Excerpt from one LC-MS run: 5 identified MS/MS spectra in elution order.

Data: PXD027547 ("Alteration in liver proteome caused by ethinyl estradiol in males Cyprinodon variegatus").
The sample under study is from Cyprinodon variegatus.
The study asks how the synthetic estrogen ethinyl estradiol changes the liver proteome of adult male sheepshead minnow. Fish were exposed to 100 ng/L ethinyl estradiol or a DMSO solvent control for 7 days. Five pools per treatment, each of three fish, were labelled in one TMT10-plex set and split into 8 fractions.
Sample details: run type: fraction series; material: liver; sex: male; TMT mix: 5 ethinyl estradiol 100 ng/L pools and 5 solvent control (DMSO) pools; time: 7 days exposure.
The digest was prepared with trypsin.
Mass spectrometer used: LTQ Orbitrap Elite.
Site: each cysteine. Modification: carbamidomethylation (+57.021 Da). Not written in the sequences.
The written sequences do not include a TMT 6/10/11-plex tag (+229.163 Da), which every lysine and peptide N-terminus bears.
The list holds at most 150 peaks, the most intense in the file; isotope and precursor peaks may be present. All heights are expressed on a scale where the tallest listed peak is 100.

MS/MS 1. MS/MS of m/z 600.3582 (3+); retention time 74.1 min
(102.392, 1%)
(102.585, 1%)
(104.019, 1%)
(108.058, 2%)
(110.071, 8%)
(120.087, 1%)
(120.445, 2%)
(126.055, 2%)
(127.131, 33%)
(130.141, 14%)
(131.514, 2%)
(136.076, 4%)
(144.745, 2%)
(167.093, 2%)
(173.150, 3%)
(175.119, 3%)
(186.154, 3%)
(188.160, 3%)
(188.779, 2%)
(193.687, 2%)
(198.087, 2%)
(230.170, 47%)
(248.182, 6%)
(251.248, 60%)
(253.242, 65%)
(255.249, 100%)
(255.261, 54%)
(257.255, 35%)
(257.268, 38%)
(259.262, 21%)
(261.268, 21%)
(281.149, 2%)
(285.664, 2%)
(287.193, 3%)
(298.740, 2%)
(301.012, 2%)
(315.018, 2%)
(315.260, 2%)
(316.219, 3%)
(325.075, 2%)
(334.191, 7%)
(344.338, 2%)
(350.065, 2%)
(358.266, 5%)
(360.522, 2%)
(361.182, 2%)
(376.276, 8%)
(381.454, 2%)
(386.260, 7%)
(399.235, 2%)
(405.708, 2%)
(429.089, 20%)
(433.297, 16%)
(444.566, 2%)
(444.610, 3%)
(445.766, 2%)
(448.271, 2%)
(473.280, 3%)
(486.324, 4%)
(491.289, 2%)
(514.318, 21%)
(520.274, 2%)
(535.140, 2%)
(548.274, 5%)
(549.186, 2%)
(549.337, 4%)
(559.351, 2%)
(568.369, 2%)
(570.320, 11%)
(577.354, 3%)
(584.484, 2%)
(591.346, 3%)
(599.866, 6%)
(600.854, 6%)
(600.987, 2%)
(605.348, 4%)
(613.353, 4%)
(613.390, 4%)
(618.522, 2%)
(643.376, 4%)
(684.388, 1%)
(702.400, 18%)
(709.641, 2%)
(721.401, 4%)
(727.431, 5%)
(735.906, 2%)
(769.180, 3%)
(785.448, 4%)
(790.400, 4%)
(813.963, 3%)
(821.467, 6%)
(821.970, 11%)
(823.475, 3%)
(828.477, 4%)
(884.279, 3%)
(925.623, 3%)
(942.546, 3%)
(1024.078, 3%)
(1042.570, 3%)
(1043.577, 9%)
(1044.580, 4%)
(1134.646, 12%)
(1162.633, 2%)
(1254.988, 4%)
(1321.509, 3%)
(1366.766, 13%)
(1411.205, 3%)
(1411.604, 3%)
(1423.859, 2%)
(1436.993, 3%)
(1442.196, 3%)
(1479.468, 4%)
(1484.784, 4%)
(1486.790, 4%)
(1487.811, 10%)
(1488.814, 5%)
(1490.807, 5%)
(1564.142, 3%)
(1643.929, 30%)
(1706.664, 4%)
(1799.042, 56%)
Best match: GVQVNTLRPGDGK
Conf.: 90%
Elemental formula: C72[13C]8H137N21[15N]2O23; Mass error: +3.4 ppm; Source protein: peptidylprolyl isomerase (A0A3Q2GBB0); Precursor neutral mass: 1798.053 Da
Annotated peaks: 127.131 [tag reporter] | 130.141 [tag reporter] | 230.170 [intact tag] | 287.193 [b1] | 358.266 [a2] | 376.276 [y1] | 386.260 [b2] | 433.297 [y2] | 486.324 [a3] | 514.318 [b3] | 549.337 [b8++] | 605.348 [y4] | 613.390 [b4] | 643.376 [y10++] | 684.388 [y5-H2O] | 702.400 [y5] | 727.431 [b5] | 828.477 [b6] | 1366.766 [b11]

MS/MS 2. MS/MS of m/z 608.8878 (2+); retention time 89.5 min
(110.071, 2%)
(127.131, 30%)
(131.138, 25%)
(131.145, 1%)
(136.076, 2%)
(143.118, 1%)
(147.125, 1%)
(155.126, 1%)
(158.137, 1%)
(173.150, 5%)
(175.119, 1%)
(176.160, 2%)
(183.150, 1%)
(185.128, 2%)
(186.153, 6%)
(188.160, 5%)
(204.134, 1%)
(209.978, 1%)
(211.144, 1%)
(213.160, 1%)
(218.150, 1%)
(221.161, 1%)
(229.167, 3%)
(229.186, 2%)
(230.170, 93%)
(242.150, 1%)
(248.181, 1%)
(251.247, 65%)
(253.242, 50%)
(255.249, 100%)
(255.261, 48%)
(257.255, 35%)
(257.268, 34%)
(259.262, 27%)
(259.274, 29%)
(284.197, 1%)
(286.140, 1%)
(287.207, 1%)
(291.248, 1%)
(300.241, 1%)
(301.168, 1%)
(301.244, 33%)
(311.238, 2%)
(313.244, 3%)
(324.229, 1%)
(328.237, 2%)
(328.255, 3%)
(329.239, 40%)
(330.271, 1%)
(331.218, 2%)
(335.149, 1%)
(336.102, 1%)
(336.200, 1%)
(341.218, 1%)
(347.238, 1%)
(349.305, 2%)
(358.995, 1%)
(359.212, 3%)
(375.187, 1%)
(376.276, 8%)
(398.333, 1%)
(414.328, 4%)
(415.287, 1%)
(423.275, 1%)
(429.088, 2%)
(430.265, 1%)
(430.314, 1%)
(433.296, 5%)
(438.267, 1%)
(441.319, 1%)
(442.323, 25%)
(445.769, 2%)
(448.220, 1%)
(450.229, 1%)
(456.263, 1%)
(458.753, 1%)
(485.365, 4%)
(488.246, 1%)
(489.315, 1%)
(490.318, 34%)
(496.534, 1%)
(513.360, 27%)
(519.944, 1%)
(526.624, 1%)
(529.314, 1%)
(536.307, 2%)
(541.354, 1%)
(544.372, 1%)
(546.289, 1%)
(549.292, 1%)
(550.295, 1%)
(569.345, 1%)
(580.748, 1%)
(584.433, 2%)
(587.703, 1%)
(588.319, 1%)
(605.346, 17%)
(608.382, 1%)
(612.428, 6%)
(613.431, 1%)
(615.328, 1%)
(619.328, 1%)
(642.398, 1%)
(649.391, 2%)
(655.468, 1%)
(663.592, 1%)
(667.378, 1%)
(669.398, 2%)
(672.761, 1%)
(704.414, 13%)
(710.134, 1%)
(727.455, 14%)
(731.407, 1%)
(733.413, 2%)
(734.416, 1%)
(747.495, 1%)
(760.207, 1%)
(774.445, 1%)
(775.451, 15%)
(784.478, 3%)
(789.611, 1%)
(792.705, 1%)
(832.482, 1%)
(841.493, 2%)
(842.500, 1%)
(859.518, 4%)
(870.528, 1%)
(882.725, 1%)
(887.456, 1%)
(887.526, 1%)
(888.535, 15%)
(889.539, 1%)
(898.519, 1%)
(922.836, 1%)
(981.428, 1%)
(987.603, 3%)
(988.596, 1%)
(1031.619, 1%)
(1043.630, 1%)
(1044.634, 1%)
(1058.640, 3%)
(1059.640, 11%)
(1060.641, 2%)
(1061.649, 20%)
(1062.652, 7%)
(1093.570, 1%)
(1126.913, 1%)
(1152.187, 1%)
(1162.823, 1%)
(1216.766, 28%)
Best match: VLAVDGGK
Conf.: 99%
Elemental formula: C49[13C]8H99N11[15N]2O15; Mass error: +1.5 ppm; Source protein: Small ribosomal subunit protein uS17 (A0A3Q2CZ94); Precursor neutral mass: 1215.761 Da
Annotated peaks: 127.131 [tag reporter] | 131.138 [tag reporter] | 131.145 [tag reporter] | 230.170 [intact tag] | 284.197 [LAV internal] | 286.140 [AVD internal] | 301.244 [a1] | 329.239 [b1] | 376.276 [y1] | 414.328 [a2] | 415.287 [y2-H2O] | 433.296 [y2] | 442.323 [b2] | 485.365 [a3] | 490.318 [y3] | 513.360 [b3] | 584.433 [a4] | 588.319 [y4-NH3] | 605.346 [y4] | 612.428 [b4] | 613.431 [b4 isotope] | 704.414 [y5] | 727.455 [b5] | 775.451 [y6] | 784.478 [b6] | 841.493 [b7] | 842.500 [b7 isotope] | 870.528 [y7-H2O] | 888.535 [y7] | 889.539 [y7 isotope] | 1216.766 [p]

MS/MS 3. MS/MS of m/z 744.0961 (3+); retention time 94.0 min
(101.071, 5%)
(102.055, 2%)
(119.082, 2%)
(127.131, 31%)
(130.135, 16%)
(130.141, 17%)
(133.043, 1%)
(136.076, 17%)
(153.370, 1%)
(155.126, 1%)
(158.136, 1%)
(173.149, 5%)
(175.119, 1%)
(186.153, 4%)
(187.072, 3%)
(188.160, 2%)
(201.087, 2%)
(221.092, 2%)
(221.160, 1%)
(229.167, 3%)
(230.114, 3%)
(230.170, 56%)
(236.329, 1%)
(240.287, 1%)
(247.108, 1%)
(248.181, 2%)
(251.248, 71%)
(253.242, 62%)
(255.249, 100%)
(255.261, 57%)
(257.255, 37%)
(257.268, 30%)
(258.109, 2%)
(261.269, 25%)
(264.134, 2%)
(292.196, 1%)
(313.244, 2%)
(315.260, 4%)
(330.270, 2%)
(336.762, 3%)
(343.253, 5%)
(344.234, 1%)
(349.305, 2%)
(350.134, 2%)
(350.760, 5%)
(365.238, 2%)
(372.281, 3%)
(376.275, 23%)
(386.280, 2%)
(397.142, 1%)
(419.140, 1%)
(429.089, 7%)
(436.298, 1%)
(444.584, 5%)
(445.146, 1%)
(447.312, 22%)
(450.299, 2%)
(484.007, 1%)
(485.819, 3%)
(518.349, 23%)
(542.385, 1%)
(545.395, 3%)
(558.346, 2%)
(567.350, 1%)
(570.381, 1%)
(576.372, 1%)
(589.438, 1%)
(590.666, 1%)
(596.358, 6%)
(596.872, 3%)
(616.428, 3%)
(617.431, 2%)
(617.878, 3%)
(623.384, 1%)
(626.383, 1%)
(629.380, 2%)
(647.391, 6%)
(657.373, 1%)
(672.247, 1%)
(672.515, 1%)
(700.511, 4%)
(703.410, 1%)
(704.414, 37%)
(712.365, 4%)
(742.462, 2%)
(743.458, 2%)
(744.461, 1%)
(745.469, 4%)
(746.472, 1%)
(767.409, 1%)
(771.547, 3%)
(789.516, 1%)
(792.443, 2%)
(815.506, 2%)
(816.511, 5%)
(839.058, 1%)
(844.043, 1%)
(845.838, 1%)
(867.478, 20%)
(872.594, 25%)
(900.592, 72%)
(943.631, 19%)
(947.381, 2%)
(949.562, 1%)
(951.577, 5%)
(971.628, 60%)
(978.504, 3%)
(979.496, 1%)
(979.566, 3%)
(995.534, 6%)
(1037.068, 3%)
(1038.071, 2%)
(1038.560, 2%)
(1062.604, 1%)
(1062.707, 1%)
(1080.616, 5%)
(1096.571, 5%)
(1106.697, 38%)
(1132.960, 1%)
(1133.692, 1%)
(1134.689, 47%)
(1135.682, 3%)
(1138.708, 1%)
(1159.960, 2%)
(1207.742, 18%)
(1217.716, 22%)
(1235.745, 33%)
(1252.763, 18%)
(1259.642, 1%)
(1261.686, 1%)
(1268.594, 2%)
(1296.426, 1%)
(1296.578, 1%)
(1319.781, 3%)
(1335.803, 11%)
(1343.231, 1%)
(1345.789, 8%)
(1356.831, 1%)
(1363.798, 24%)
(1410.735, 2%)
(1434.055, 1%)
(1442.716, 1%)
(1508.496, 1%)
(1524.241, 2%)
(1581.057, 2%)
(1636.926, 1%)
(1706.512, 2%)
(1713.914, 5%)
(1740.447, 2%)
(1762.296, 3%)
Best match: LKAEAYTQYGEAAK
Conf.: 99%
Elemental formula: C93[13C]12H167N20[15N]3O29; Mass error: +2.3 ppm; Source protein: Flotillin (FLOT2, A0A3Q2CZG6); Precursor neutral mass: 2229.266 Da
Annotated peaks: 101.071 [immonium Q] | 102.055 [immonium E] | 127.131 [tag reporter] | 130.135 [tag reporter] | 130.141 [tag reporter] | 136.076 [immonium Y] | 230.170 [intact tag] | 258.109 [GEA internal] | 315.260 [a1] | 343.253 [b1] | 350.134 [YGE internal] | 350.760 [b2++] | 376.275 [y1] | 386.280 [b3++] | 447.312 [y2] | 518.349 [y3] | 558.346 [KAE internal] | 629.380 [y4-H2O] | 647.391 [y4] | 672.515 [a2] | 700.511 [b2] | 704.414 [y5] | 771.547 [b3] | 792.443 [b10++] | 867.478 [y6] | 872.594 [a4] | 900.592 [b4] | 943.631 [a5] | 971.628 [b5] | 978.504 [y7-NH3] | 995.534 [y7] | 1096.571 [y8] | 1106.697 [a6] | 1134.689 [b6] | 1135.682 [b6 isotope] | 1207.742 [a7] | 1217.716 [b7-H2O] | 1235.745 [b7] | 1259.642 [y9] | 1335.803 [a8] | 1345.789 [b8-H2O] | 1363.798 [b8]

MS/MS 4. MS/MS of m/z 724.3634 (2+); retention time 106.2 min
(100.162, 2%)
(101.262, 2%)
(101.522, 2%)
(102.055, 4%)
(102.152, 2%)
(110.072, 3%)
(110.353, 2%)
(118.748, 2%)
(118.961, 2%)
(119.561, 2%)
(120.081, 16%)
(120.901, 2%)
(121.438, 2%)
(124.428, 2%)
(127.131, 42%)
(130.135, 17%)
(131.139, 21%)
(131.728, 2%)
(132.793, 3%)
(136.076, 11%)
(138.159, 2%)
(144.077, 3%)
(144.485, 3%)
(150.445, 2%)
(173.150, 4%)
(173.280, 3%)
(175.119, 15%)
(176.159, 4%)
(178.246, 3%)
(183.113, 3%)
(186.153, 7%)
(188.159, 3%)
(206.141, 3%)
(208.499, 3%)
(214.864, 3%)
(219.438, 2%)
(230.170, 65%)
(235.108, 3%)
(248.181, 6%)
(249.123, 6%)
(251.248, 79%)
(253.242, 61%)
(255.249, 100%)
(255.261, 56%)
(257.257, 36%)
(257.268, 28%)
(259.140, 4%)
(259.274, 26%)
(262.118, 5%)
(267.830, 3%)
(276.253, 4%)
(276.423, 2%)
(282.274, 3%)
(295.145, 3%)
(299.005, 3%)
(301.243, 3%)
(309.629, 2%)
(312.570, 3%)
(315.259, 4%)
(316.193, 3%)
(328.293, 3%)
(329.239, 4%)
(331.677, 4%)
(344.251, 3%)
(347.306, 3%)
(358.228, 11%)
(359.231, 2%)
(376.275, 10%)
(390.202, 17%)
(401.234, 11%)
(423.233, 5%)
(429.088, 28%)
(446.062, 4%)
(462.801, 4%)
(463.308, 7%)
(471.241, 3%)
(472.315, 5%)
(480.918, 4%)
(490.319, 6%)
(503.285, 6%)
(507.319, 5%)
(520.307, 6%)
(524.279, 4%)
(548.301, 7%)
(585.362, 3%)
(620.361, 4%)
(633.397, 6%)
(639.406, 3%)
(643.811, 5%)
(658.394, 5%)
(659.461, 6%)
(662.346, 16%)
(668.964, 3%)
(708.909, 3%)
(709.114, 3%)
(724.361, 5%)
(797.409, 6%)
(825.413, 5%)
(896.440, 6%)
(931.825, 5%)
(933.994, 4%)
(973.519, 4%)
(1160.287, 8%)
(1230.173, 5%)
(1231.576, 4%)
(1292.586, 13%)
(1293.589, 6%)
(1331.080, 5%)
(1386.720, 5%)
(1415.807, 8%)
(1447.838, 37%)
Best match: GNFNYAEFTR
Conf.: 90%
Elemental formula: C63[13C]4H95N16[15N]O19; Mass error: +1.9 ppm; Precursor neutral mass: 1446.712 Da
Annotated peaks: 102.055 [immonium E] | 120.081 [immonium F] | 127.131 [tag reporter] | 130.135 [tag reporter] | 131.139 [tag reporter] | 136.076 [immonium Y] | 175.119 [y1] | 230.170 [intact tag] | 259.140 [y2-NH3] | 401.234 [b2] | 423.233 [y3] | 520.307 [a3] | 548.301 [b3] | 662.346 [b4] | 724.361 [p++] | 797.409 [a5] | 825.413 [b5] | 896.440 [b6]

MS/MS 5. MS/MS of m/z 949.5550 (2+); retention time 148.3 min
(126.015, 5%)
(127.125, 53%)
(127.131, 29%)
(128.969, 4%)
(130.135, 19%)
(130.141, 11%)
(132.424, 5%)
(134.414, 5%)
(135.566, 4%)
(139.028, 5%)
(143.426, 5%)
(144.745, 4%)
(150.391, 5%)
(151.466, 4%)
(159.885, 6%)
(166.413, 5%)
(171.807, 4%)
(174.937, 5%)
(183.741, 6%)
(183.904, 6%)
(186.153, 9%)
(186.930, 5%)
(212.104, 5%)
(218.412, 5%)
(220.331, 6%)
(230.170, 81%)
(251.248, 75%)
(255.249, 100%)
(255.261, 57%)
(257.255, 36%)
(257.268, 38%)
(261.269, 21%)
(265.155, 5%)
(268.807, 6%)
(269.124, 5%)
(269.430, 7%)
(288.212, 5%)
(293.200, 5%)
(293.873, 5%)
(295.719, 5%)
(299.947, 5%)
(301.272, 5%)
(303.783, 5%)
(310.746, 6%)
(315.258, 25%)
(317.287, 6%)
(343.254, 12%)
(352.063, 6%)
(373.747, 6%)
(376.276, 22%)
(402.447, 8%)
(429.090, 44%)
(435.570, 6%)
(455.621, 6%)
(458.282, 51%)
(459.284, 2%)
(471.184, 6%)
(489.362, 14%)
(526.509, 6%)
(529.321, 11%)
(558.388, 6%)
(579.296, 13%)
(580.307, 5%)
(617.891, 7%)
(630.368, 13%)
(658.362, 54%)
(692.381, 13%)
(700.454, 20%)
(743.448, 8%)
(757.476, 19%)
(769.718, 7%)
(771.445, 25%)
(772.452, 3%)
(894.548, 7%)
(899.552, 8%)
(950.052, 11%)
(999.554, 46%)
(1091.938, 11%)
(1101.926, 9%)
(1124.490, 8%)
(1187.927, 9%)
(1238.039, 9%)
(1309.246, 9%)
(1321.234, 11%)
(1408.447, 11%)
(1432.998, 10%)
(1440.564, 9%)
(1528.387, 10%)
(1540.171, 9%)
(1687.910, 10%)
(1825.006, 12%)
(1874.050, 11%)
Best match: IDAELLDAAGPNLK
Conf.: 99%
Elemental formula: C79[13C]8H146N18[15N]2O26; Mass error: +1.5 ppm; Source protein: Glyoxylate reductase/hydroxypyruvate reductase (A0A3Q2GP95); Precursor neutral mass: 1897.095 Da
Annotated peaks: 127.125 [tag reporter] | 127.131 [tag reporter] | 130.135 [tag reporter] | 130.141 [tag reporter] | 230.170 [intact tag] | 269.124 [GPN internal] | 315.258 [a1] | 343.254 [b1] | 376.276 [y1] | 458.282 [b2] | 459.284 [b2 isotope] | 489.362 [y2] | 529.321 [b3] | 630.368 [a4] | 658.362 [b4] | 700.454 [y4] | 743.448 [a5] | 757.476 [y5] | 771.445 [b5] | 772.452 [b5 isotope] | 899.552 [y7] | 999.554 [b7]